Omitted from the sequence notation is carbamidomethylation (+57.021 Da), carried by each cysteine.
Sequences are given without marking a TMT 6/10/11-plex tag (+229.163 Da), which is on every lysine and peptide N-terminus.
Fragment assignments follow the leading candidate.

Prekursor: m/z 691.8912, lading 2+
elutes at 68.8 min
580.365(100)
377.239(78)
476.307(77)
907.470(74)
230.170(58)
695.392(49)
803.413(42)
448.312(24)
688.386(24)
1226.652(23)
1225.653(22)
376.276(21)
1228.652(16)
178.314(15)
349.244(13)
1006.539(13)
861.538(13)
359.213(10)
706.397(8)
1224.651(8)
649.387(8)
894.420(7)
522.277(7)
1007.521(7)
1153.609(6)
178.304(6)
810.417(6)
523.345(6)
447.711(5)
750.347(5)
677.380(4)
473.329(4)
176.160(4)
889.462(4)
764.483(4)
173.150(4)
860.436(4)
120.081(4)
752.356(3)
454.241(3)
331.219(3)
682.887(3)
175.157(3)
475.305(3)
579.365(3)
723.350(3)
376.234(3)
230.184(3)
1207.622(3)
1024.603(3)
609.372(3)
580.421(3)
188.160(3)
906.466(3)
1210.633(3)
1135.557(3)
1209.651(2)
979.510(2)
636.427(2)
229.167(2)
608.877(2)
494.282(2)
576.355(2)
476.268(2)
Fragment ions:
376.28,y(1)
523.35,y(2)
580.37,y(3)
695.39,y(4)
810.42,y(5)
907.47,y(6)
454.24,y(6)++
1006.54,y(7)
377.24,b(1)
476.31,b(2)
688.39,b(4)
803.41,b(5)
860.44,b(6)
677.38,y(4)-H2O
889.46,y(6)-H2O
349.24,a(1)
448.31,a(2)
682.89,parent-H2O++
120.08,immonium F
230.17,tag ion
Candidate: FVPDN[+0.9840]GFK (prob. 0.99)
PTMs: deamidation on N5 | Formula: C60[13C]8H101N11[15N]2O17 | Theoretical neutral mass: 1381.7647 Da | Precursor mass error: +2.2 ppm | Explained intensity: 71% | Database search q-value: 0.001 | Measured neutral mass: 1381.768 Da | Stretches of unproven order: none

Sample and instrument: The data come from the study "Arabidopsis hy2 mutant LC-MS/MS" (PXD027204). The specimen is from Arabidopsis thaliana. The study asks how the phytochromobilin synthase gene HY2 takes part in the salt stress response of Arabidopsis. Seedlings of wild type (Col-4) and the hy2 mutant were treated with 200 mM NaCl or water (mock) for 5 h. Proteins were compared by TMT6-labelled quantitative proteomics with peptide pre-fractionation. The sample: strain: Col-4; material: seedlings; genotype: wild type; medium: half-strength Murashige and Skoog, 1% sucrose, agar; fraction: 5. Digestion: trypsin. Mass spectrometer: Orbitrap Fusion Lumos. Fragmentation method: HCD.